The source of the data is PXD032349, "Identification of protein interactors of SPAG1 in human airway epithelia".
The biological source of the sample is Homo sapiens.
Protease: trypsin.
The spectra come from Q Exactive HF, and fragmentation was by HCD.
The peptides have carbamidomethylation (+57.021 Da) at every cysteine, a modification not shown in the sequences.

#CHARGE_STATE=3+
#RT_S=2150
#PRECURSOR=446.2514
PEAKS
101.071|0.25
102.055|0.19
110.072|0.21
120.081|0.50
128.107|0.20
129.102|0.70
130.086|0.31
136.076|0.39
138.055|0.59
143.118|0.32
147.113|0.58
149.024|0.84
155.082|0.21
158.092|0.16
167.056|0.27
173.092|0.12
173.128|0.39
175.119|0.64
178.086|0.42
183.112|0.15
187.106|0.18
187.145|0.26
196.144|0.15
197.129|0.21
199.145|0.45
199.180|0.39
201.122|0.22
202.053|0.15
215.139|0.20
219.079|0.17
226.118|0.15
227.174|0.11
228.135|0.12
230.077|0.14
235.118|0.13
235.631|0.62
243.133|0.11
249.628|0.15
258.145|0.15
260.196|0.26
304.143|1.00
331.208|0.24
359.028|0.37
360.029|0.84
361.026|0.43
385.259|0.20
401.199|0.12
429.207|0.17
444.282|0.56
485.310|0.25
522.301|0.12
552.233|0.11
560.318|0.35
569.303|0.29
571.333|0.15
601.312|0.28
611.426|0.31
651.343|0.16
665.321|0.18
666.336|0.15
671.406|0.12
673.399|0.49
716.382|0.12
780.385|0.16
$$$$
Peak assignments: 147.113 = y1, 260.196 = y2, 444.282 = y4, 671.406 = y6, 304.143 = b2, 401.199 = b3, 249.628 = b4++, 666.336 = b6, 780.385 = b7, 129.102 = y1-H2O, 130.086 = y1-NH3, 716.382 = b7-CH4SO
Match: RM[Oxidation]PPPANLPSLK
Certainty: very high
Competing matches: nothing close
Modifications: oxidation on M2
Elemental formula: C59H101N17O16S
Share of listed intensity explained: 22%
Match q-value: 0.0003
Stretches of unproven order: R1-M2, P5-A6, P9-S10